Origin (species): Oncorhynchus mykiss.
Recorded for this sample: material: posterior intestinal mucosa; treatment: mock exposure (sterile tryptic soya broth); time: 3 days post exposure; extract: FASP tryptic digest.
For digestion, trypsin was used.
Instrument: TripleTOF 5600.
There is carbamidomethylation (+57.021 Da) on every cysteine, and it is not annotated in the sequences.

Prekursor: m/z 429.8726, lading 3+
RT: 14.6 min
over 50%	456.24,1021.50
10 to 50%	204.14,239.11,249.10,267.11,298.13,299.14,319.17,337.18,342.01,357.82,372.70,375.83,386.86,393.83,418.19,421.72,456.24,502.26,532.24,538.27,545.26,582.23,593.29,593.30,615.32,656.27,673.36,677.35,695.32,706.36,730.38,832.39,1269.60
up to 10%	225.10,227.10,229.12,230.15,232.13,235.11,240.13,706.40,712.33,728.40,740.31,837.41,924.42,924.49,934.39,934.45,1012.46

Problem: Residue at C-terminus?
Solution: That is arginine (R).

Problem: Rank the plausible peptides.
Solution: [Acetyl]-SHPSMIHHSGR - secure

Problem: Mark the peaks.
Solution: 239.11 = a2+, 249.10 = b2-H2O+, 267.11 = b2+, 319.17 = y3+, 456.24 = y4+, 582.23 = b5+, 593.29 = y5+, 695.32 = b6+, 832.39 = b7+, 837.41 = y7+, 1021.50 = y9+

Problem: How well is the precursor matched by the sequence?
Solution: Theoretical m/z 429.8719; mass error +1.7 ppm.

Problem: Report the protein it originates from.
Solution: IF rod domain-containing protein (A0A8C7V074), residues 2 to 12 (not unique: other genes encoding it, 1).

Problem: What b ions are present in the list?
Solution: b2, b5, b6 and b7.